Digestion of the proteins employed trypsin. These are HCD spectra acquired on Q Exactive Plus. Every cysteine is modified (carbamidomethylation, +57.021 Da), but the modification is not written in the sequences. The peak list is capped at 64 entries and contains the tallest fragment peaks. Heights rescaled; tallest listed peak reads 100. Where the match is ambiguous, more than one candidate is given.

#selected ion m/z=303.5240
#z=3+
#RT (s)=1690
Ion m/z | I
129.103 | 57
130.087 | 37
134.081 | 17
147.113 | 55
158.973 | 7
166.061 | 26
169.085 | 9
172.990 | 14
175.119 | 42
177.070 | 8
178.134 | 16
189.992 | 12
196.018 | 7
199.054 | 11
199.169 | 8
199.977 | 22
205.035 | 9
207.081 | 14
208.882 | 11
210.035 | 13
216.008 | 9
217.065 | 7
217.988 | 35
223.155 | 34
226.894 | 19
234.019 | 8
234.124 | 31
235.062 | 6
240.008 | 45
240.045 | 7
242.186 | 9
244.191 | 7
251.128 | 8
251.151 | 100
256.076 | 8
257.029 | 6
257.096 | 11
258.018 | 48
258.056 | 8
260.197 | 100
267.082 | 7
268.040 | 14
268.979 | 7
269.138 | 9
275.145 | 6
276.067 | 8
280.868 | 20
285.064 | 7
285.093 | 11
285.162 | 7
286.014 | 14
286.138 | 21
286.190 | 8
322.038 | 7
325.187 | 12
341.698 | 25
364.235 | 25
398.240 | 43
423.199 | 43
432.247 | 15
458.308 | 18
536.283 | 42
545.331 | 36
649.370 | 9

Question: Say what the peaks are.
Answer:
147.113 → y1 +K
260.197 → y2 +I
432.247 → y4 +GD
545.331 → y5 +L
341.698 → y6++ +H
398.240 → y7++ +L
364.235 → b3 +LLH
649.370 → b6 +LGD
325.187 → b6++
129.103 → y1-H2O
130.087 → y1-NH3
242.186 → y2-H2O
286.138 → internal-LGD
423.199 → internal-HLGD

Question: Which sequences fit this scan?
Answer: LLHLGDIK [firm]

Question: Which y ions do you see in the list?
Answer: y1, y2, y4, y5, y6 and y7.

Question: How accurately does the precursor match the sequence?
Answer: Calculated m/z 303.5236 implies an error of +1.2 ppm.

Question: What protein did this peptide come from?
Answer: B box-type domain-containing protein (DDB_G0289819, Q54GZ3), residues 681 to 688 (shared; other genes: 1).

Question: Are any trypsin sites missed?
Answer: None.